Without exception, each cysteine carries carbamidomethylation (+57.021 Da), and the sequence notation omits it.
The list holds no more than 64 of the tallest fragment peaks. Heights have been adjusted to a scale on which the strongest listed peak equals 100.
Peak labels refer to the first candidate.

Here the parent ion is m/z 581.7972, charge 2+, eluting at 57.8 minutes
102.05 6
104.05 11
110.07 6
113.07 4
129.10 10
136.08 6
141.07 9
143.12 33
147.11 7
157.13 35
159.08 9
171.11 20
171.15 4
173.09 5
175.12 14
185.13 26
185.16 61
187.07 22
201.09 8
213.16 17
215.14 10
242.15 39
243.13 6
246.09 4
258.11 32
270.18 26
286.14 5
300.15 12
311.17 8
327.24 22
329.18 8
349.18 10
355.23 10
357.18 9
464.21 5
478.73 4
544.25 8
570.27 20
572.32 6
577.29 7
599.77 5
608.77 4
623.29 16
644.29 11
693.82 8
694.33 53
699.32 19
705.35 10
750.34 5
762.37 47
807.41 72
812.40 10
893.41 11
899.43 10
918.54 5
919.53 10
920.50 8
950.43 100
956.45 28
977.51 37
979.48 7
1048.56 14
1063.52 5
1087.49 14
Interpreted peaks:
175.12  y1 +R
349.18  y3 +SS
464.21  y4 +D
577.29  y5 +L
705.35  y7 +GA
762.37  y8 +G
893.41  y9 +M
950.43  y10 +G
1063.52  y11 +I
213.16  b2 +VI
270.18  b3 +G
185.16  a2
242.15  int GAL
246.09  int GMG
300.15  int ALD
104.05  imm M
Peptide call: VIGMGGALDSSR - 99%
PTMs: none | Chemical formula: C47H83N15O17S | Intensity explained: 35% | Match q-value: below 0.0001 | Order not shown by the fragments: G6-A7
Likely interfering peptide: ADAVVAEMGSLEGSNHR (3+, m/z 581.61): b2 187.07, b3 258.11, b4 357.18, y5 570.27, y6 699.32, y7 812.40, y8 899.43, y9 956.45, y10 1087.49

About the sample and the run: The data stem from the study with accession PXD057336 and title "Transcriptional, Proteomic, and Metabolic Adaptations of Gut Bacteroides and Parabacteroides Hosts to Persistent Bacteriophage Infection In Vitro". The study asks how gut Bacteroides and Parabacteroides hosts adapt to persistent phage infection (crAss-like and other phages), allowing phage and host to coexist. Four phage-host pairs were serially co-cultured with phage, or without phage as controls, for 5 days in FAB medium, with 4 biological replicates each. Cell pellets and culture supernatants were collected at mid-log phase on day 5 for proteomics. Peptides were generated by digestion with trypsin. The measurements used Orbitrap Exploris 480 as the mass spectrometer and HCD for fragmentation.